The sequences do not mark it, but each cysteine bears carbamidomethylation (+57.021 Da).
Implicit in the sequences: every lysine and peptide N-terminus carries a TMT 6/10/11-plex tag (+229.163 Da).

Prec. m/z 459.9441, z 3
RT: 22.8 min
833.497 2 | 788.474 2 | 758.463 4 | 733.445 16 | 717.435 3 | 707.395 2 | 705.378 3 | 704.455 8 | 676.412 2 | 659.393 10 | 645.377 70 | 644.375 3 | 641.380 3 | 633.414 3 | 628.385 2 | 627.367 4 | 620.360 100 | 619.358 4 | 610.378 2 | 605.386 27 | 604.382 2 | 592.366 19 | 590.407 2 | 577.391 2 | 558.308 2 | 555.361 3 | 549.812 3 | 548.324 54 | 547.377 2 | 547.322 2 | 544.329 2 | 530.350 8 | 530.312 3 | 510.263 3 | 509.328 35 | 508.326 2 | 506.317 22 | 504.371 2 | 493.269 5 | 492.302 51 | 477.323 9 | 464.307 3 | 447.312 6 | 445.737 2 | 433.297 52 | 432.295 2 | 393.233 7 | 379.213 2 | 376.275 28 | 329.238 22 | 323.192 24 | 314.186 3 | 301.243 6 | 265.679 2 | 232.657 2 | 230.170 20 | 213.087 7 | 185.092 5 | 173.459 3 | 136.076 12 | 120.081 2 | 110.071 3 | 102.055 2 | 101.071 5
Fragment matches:
  101.071 imm Q
  136.076 imm Y
  185.092 PD-28 internal
  213.087 PD internal
  230.170 tag ion
  301.243 a1
  314.186 y4-18^2+
  323.192 y4^2+
  329.238 b1
  376.275 y1
  433.297 y2
  464.307 a2
  492.302 b2
  530.312 y3-18
  548.324 y3
  592.366 a3
  620.360 b3
  627.367 y4-18
  645.377 y4
  733.445 b4
  758.463 y5
Putative IDs:
1. VYQLPDGK, probability 99%
Modified residues: only the fixed ones
Formula: C58[13C]8H106N12[15N]2O17
Error: +2.6 ppm
Share of listed intensity explained: 70%
Species: Homo sapiens
Precursor neutral mass: 1376.810 Da
Stretches of unproven order: none

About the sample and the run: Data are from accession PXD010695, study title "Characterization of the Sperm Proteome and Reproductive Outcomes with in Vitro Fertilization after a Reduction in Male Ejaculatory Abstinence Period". Species of origin: Homo sapiens. Experimental condition: material: sperm from semen; clinical group: normal. Proteolytic enzyme: trypsin. Spectra were recorded on Orbitrap Fusion using HCD fragmentation.